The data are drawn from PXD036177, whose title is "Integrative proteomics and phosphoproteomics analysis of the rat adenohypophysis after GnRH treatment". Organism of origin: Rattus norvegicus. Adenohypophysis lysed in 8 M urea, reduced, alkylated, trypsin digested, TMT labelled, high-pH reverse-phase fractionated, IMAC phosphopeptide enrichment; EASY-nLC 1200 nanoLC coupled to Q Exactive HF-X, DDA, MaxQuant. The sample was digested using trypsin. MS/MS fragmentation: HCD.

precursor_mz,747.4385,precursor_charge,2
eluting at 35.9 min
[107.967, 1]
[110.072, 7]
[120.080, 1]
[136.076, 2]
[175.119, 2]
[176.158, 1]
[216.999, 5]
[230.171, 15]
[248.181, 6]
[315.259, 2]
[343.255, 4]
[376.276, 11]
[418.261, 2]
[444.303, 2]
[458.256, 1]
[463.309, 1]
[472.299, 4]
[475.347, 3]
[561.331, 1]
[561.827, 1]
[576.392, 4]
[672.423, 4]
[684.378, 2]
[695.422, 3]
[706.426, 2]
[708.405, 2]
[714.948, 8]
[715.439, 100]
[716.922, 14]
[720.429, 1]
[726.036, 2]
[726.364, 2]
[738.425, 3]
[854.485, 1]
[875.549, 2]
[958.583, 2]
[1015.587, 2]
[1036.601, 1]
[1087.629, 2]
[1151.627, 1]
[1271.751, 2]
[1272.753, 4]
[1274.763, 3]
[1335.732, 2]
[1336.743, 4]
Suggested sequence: [+229.1629]-LEM[+15.9949]EGITVK[+229.1629] (90%)
Modified residues: a TMT 6/10/11-plex tag on the N-terminus, oxidation on M3 and a TMT 6/10/11-plex tag on K9
Calculated monoisotopic mass: 1492.8577 Da
Precursor mass error: +3.2 ppm
Intensity explained: 65%
Cleavages seen: 6 of 8
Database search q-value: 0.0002
Protein match: Probable ATP-dependent RNA helicase DDX46 (Ddx46, Q62780)
Protein positions: 355-363
Order not fixed by the main ion series: E4-I6
Peak assignments:
715.439 → parent-CH4SO(2+)
230.171 → whole tag
376.276 → y1
576.392 → y3
343.255 → b1
472.299 → b2
738.425 → parent-H2O(2+)
475.347 → y2
315.259 → a1
684.378 → b4-CH4SO
958.583 → y7-CH4SO
1087.629 → y8-CH4SO
444.303 → a2
875.549 → y6
854.485 → b6-CH4SO
1151.627 → y8